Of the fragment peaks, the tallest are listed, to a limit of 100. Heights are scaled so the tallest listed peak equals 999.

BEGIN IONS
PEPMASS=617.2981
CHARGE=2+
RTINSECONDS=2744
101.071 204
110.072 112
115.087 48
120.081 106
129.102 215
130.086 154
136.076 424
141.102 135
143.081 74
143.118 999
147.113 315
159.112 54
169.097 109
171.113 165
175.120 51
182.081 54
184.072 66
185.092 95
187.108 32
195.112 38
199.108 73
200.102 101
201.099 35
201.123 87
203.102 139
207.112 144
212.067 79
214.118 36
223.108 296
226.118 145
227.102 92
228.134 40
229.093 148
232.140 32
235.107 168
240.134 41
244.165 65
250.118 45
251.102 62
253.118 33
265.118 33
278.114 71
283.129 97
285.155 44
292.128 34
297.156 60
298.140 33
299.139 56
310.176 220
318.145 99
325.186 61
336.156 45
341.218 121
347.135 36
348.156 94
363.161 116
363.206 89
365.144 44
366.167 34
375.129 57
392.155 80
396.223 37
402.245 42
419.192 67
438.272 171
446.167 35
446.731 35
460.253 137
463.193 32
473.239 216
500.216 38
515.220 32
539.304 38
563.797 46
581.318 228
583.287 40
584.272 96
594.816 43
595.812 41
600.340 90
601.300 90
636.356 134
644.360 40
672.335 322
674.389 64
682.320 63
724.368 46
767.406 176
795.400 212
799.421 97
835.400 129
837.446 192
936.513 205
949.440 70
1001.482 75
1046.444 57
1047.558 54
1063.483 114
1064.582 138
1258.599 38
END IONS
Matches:
1) GINNYAQYYK - very high, 99%
Modifications: none
Theoretical neutral mass: 1232.5826 Da
Share of listed intensity explained: 37%
Cleavages seen: 8 of 9
Precursor neutral mass: 1232.582 Da
Annotation: 147.11 is y1; 310.18 is y2; 473.24 is y3; 601.30 is y4; 672.34 is y5; 835.40 is y6; 949.44 is y7; 1063.48 is y8; 171.11 is b2; 285.16 is b3; 129.10 is y1-18; 130.09 is y1-17; 583.29 is y4-18; 584.27 is y4-17; 143.12 is a2; 392.16 is internal-NNY; 463.19 is internal-NNYA; 101.07 is immonium Q; 136.08 is immonium Y

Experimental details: Source species: Drosophila melanogaster. Protease used: trypsin. The instrument was Q Exactive, and the fragmentation method was HCD.